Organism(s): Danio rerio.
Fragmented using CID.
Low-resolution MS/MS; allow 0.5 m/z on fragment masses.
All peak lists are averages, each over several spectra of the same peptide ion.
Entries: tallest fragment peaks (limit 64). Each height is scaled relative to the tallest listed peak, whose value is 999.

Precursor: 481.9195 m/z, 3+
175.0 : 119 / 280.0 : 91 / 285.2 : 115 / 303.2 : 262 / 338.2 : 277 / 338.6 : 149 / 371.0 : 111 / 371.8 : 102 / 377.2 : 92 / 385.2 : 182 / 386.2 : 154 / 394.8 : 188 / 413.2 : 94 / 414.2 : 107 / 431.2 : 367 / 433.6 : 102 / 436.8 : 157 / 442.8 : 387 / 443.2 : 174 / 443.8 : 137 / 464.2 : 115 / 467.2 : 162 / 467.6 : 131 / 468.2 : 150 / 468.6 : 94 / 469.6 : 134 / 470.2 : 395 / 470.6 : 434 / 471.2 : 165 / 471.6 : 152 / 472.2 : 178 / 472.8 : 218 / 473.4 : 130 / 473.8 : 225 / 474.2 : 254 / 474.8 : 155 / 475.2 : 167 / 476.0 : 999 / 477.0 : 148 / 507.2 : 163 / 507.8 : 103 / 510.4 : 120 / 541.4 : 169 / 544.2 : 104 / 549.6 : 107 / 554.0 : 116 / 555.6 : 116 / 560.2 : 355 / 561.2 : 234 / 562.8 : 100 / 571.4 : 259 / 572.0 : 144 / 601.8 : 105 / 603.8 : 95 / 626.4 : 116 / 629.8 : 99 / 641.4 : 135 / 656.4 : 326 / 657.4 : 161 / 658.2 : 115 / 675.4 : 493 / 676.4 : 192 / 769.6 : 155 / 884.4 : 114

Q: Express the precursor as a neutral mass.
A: Computed: 1442.737 Da. Method: (m/z − 1.00728) × 3.

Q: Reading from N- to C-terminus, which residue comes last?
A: Residue: arginine (R).

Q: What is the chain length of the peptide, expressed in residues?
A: Its length is 12 residues.

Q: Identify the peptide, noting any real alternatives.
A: KLGELDLDEQQR
Conf.: 0.99
Other contenders: none found

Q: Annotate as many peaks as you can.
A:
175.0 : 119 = y1 / 280.0 : 91 = unassigned / 285.2 : 115 = y2-H2O / 303.2 : 262 = y2 / 338.2 : 277 = unassigned / 338.6 : 149 = unassigned / 371.0 : 111 = unassigned / 371.8 : 102 = unassigned / 377.2 : 92 = unassigned / 385.2 : 182 = b7++ / 386.2 : 154 = unassigned / 394.8 : 188 = y6++ / 413.2 : 94 = unassigned / 414.2 : 107 = unassigned / 431.2 : 367 = y3 / 433.6 : 102 = unassigned / 436.8 : 157 = unassigned / 442.8 : 387 = b8++ / 443.2 : 174 = unassigned / 443.8 : 137 = unassigned / 464.2 : 115 = unassigned / 467.2 : 162 = unassigned / 467.6 : 131 = unassigned / 468.2 : 150 = unassigned / 468.6 : 94 = unassigned / 469.6 : 134 = unassigned / 470.2 : 395 = unassigned / 470.6 : 434 = unassigned / 471.2 : 165 = unassigned / 471.6 : 152 = unassigned / 472.2 : 178 = unassigned / 472.8 : 218 = unassigned / 473.4 : 130 = unassigned / 473.8 : 225 = unassigned / 474.2 : 254 = unassigned / 474.8 : 155 = unassigned / 475.2 : 167 = unassigned / 476.0 : 999 = parent-H2O+++ / 477.0 : 148 = unassigned / 507.2 : 163 = b9++ / 507.8 : 103 = unassigned / 510.4 : 120 = unassigned / 541.4 : 169 = b5 / 544.2 : 104 = unassigned / 549.6 : 107 = unassigned / 554.0 : 116 = unassigned / 555.6 : 116 = unassigned / 560.2 : 355 = y4 / 561.2 : 234 = unassigned / 562.8 : 100 = unassigned / 571.4 : 259 = b10++ / 572.0 : 144 = unassigned / 601.8 : 105 = y10++ / 603.8 : 95 = unassigned / 626.4 : 116 = unassigned / 629.8 : 99 = unassigned / 641.4 : 135 = unassigned / 656.4 : 326 = b6 / 657.4 : 161 = b6 iso1 / 658.2 : 115 = unassigned / 675.4 : 493 = y5 / 676.4 : 192 = y5 iso1 / 769.6 : 155 = b7 / 884.4 : 114 = b8

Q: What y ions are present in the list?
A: y1, y2, y3, y4, y5, y6 and y10.

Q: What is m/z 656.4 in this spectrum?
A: Peak m/z 656.4 -> b6: the first 6 residues (KLGELD), charge 1+.

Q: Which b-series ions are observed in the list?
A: b5, b6, b7, b8, b9 and b10.

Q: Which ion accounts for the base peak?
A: The peak at m/z 476.0 is assigned to parent-H2O+++, which represents the whole peptide after loss of water.